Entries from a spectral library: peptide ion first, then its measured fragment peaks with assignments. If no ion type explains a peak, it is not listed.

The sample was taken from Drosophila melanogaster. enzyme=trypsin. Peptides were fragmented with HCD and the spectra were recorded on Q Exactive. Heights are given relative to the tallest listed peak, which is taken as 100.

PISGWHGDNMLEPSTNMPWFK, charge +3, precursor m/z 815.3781
102.055 16 E immonium
104.053 19 M immonium
110.071 20 H immonium
120.081 100 F immonium
129.102 37 y1-H2O
130.086 12 y1-NH3
147.113 28 y1
159.091 17 W immonium
183.149 49 a2
211.144 20 b2
294.180 17 y2
431.205 9 int PWF
482.717 27 b9^2
548.234 11 b10^2
554.267 14 y9^2
577.313 60 y4
708.355 9 y5
923.442 9 y7
964.427 17 b9
1010.477 16 y8
1095.464 20 b10
1107.528 44 y9
1337.587 10 b12
Match confidence: 0.99

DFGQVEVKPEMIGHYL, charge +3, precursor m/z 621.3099
101.071 5 Q immonium
102.055 4 E immonium
104.053 3 M immonium
110.071 36 H immonium
120.081 46 F immonium
136.076 22 Y immonium
167.092 6 int GH-CO
186.087 19 int GQ
195.088 6 int GH
199.108 3 int PE-CO
200.139 3 int QV-CO
201.123 7 int VE-CO
227.102 6 int PE
228.134 3 int QV
228.170 6 int VK
229.118 12 int VE
235.107 100 a2
263.102 21 b2
277.154 3 y2-H2O
285.155 7 int GQV
295.165 7 y2
301.128 3 int HY
320.123 4 b3
358.145 6 int PEM
414.197 5 int GQVE
432.223 6 y3
448.182 3 b4
471.230 3 y8-H2O^2
489.245 6 y4
544.284 3 y9^2
602.334 4 y5
665.305 7 int PEMIGH
707.874 3 y12^2
733.370 3 y6
959.464 18 y8
1087.561 3 y9
1168.607 3 y10-H2O
Match confidence: 0.99

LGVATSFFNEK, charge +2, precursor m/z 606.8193
102.055 28 E immonium
120.081 82 F immonium
129.102 100 y1-H2O
130.086 38 y1-NH3
143.118 36 a2
147.113 51 y1
171.113 63 b2
270.180 25 b3
341.219 15 b4
390.198 25 y3
537.270 19 y4
684.331 13 y5
771.366 24 y6
805.426 17 b8-H2O
872.414 31 y7
943.451 39 y8
1099.533 14 y10
1100.539 14 y10 iso1
Match confidence: 0.99

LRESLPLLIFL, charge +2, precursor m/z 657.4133
102.055 2 E immonium
120.081 100 F immonium
132.102 4 y1
173.128 1 int SL-CO
183.149 4 int LP-CO
199.180 3 int LL-CO
201.123 1 int SL
211.144 5 int LP
227.175 3 int LL
253.166 2 b2-NH3
261.159 8 y2-H2O
279.170 46 y2
324.228 5 int LPL
339.701 1 b6-H2O^2
348.705 15 b6^2
396.239 2 b7-H2O^2
405.248 8 b7^2
437.312 1 int LPLL
452.785 4 b8-H2O^2
461.789 9 b8^2
486.266 2 b4
571.354 4 a5
582.327 2 b5-NH3
599.351 11 b5
696.402 2 b6
781.494 9 a7
809.487 52 b7
894.576 25 a8
922.571 86 b8
1007.661 34 a9
1035.655 33 b9
Match confidence: 0.99